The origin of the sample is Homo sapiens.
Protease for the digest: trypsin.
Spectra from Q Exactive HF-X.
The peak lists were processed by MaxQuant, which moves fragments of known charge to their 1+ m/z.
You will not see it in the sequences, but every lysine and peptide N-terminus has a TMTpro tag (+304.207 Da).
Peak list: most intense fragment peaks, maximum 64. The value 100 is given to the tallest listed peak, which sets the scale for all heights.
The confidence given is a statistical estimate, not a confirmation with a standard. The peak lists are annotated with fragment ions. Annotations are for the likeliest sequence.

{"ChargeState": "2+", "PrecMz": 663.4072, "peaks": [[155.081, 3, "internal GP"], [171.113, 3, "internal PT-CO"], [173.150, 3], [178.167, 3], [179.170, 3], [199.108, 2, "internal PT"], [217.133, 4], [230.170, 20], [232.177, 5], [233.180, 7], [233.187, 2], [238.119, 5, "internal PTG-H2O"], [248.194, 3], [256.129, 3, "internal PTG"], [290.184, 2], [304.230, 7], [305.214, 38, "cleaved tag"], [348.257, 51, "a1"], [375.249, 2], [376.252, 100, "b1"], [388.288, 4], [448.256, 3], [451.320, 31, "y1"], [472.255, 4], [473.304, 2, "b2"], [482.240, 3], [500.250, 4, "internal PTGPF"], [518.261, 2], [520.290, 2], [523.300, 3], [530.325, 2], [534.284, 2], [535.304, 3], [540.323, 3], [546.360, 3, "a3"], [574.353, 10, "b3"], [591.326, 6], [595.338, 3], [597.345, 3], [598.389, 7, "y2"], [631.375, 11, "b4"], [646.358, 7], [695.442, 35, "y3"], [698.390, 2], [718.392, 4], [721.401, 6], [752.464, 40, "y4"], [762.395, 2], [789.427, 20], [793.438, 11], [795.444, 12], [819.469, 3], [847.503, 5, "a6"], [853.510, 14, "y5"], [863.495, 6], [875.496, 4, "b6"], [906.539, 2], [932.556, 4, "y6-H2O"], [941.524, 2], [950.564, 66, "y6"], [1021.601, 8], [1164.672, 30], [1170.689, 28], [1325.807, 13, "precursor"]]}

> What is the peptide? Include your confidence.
{"APTGPFK": "99%"}

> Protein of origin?
Tropomodulin-1 (TMOD1, P28289), residues 57 to 63.